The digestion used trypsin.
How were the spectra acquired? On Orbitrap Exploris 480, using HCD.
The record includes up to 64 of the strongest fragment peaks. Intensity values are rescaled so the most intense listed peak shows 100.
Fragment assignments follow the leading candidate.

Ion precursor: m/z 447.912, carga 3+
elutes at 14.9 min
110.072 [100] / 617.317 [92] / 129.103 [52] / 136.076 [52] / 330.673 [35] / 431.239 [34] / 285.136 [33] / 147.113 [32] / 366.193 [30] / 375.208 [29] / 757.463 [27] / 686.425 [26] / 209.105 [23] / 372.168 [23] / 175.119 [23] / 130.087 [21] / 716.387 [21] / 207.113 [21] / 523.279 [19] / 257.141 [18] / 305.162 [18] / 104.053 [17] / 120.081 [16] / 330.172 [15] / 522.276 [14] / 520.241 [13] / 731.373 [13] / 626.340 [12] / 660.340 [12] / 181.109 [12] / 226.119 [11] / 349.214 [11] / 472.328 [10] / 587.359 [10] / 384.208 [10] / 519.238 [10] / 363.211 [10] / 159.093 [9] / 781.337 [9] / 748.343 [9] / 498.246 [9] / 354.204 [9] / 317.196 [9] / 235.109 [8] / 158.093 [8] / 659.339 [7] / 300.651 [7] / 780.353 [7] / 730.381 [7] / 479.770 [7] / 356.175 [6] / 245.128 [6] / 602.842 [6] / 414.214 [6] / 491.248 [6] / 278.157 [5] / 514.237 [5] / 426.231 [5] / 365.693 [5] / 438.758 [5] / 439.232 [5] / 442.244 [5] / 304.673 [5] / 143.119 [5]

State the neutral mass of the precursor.
A neutral mass of 1340.714 Da follows from (m/z − 1.00728) × 3.

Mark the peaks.
y1 +R (175.12), y3 +AA (317.20), y4 +N (431.24), y5 +W (617.32), y6 +V (716.39), y8++ +NK (479.77), y10++ +FV (602.84), b2 +HF (285.14), b3 +V (384.21), b4 +N (498.25), b5 +K (626.34), b6++ +V (363.21), y1-NH3 (158.09), y4-NH3 (414.21), y5-NH3++ (300.65), b3-H2O (366.19), b5-H2O++ (304.67), b5-NH3++ (305.16), b6-H2O++ (354.20), a2 (257.14), precursor-NH3+++ (442.24), immonium H (110.07), immonium F (120.08), immonium W (159.09)

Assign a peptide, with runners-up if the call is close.
HFVNKVWNAAR
ID confidence: near certain, 99%
Likely also present: YAHFPMK (2+, m/z 447.22): y1 (147.11), b2 (235.11), y2 (278.16), b3 (372.17), y3 (375.21), b4 (519.24), y4 (522.28), y5 (659.34)